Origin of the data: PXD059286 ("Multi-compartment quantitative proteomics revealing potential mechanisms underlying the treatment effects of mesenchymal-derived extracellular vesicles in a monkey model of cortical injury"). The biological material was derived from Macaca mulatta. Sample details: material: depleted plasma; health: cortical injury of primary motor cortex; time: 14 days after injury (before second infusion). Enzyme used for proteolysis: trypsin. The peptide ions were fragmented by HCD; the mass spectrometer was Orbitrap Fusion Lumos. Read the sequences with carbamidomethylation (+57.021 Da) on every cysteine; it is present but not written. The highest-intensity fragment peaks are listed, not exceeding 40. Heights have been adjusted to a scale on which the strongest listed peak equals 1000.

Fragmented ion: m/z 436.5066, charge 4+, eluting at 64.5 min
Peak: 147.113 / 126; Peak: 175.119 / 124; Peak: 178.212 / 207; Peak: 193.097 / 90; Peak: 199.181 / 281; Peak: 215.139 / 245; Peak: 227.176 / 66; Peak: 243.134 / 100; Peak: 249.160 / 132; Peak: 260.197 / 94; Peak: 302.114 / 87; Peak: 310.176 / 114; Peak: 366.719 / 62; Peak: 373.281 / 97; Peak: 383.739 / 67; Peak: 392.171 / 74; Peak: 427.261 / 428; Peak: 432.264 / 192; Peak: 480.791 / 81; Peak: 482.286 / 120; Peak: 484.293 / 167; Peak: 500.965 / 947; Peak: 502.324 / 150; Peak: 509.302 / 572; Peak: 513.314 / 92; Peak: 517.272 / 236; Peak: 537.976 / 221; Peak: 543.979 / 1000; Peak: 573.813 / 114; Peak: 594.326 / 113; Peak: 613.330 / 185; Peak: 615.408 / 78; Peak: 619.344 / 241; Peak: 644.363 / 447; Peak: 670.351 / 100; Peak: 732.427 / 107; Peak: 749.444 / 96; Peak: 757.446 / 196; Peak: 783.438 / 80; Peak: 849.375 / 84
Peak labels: 175.119 -> y1 | 513.314 -> y4 | 383.739 -> y6++ | 432.264 -> y7++ | 480.791 -> y8++ | 509.302 -> y9++ | 500.965 -> y13+++ | 543.979 -> y14+++ | 243.134 -> b2 | 783.438 -> b7 | 749.444 -> y6-NH3 | 215.139 -> a2
Best match: LELRVDGPPPRPQLR 99%
Modifications: none; Mass error: +1.2 ppm; Intensity explained: 45%; Bonds covered: 8 of 14; Observed mass: 1741.997 Da; Residues the ladder does not order: L3-D6, P10-R11, P12-L14